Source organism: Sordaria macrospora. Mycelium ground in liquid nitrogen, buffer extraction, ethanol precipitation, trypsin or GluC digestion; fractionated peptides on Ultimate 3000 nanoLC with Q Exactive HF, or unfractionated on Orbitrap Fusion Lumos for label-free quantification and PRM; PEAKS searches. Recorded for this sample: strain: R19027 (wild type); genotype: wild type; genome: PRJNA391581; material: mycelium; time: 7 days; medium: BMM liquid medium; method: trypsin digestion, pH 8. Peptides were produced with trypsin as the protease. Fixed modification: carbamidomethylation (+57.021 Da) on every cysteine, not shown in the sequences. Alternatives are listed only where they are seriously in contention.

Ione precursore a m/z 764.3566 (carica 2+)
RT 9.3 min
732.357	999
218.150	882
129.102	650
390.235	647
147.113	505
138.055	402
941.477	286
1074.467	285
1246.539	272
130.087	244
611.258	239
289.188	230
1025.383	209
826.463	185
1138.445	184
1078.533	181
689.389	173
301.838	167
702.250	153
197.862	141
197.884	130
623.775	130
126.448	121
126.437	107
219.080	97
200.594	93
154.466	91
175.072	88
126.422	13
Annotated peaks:
129.10  y1-H2O
130.09  y1-NH3
147.11  y1
175.07  internal SS
218.15  y2
219.08  b2
289.19  y3
390.24  y4
611.26  b11-H2O 2+
689.39  y6
702.25  b7
732.36  parent-CH4SO 2+
826.46  y7
941.48  y8
1025.38  b9
1078.53  y9
Suggested sequence: AM[+15.9949]GSSHDHWLTAAK (very strong)
Mods: oxidation on M2
Molecular formula: C65H98N20O21S
Bonds covered: 10 of 13
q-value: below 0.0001
Organism: Sordaria macrospora